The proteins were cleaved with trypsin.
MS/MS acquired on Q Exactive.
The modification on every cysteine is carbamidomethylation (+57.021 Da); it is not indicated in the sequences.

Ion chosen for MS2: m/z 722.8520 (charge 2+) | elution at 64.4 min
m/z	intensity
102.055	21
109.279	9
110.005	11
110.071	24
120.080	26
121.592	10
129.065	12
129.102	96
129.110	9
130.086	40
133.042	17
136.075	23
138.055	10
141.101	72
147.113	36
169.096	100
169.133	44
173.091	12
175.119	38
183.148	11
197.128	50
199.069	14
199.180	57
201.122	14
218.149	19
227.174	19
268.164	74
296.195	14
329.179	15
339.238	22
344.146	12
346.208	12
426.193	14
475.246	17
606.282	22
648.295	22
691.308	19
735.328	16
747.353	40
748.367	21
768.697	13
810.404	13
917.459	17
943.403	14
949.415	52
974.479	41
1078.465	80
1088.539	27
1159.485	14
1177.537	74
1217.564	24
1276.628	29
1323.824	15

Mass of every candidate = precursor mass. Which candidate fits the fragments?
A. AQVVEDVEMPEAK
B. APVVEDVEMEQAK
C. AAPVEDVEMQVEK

Answer: B, APVVEDVEMEQAK. Tally of matched b and y ions: 2 for A, 11 for B and 1 for C.

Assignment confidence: 99%
Fragment ions:
169.096 → b2
129.102 → y1-H2O
1078.465 → y9
268.164 → b3
1177.537 → y10
141.101 → a2
949.415 → y8
197.128 → int(PV)
169.133 → int(PV-CO)
130.086 → y1-NH3
147.113 → y1
606.282 → y5
102.055 → imm. E
218.149 → y2
475.246 → y4
735.328 → y6
329.179 → y3-NH3
296.195 → int(PVV)
201.122 → y2-NH3
346.208 → y3
344.146 → int(VED)